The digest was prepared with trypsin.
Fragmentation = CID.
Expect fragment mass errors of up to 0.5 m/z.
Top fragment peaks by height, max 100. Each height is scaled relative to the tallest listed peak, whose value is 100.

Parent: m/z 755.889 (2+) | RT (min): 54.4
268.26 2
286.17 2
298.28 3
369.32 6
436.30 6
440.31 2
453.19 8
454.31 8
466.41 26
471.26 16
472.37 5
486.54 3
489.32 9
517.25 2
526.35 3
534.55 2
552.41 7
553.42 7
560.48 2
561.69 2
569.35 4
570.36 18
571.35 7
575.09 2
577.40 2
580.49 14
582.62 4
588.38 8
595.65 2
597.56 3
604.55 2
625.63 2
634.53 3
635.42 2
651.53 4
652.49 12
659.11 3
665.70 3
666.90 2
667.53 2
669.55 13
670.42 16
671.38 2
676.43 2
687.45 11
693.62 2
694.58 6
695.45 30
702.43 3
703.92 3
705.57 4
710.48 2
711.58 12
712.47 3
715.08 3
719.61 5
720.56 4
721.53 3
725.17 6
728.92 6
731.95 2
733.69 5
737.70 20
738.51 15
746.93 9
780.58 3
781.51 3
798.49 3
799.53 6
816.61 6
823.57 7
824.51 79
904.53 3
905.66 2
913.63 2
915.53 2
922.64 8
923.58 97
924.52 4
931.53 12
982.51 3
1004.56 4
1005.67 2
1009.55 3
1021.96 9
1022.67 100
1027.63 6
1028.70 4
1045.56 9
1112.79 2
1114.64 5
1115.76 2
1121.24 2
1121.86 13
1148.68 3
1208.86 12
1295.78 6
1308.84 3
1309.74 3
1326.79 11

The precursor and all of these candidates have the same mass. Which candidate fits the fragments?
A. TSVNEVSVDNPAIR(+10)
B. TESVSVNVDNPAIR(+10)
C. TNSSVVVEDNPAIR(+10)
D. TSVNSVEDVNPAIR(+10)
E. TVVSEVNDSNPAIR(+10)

C, TNSSVVVEDNPAIR(+10). b and y ions that find a matching peak: 10 for A, 12 for B, 21 for C, 12 for D and 10 for E.

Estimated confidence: 0.99
Fragment ions:
| m/z | ion |
|---|---|
| 298.28 | y2 |
| 369.32 | y3 |
| 466.41 | y4 |
| 580.49 | y5 |
| 695.45 | y6 |
| 824.51 | y7 |
| 923.58 | y8 |
| 1022.67 | y9 |
| 1121.86 | y10 |
| 1208.86 | y11 |
| 1295.78 | y12 |
| 489.32 | b5 |
| 588.38 | b6 |
| 687.45 | b7 |
| 816.61 | b8 |
| 931.53 | b9 |
| 1045.56 | b10 |
| 1326.79 | b13 |
| 1004.56 | y9-H2O |
| 286.17 | b3-NH3 |
| 471.26 | b5-H2O |
| 570.36 | b6-H2O |
| 669.55 | b7-H2O |
| 670.42 | b7-NH3 |
| 798.49 | b8-H2O |
| 799.53 | b8-NH3 |
| 1027.63 | b10-H2O |
| 560.48 | a6 |
| 1114.64 | a11 |
| 746.93 | precursor-H2O^2 |
| 671.38 | b7-NH3 isotope |
| 924.52 | y8 isotope |
| 1028.70 | b10-H2O isotope |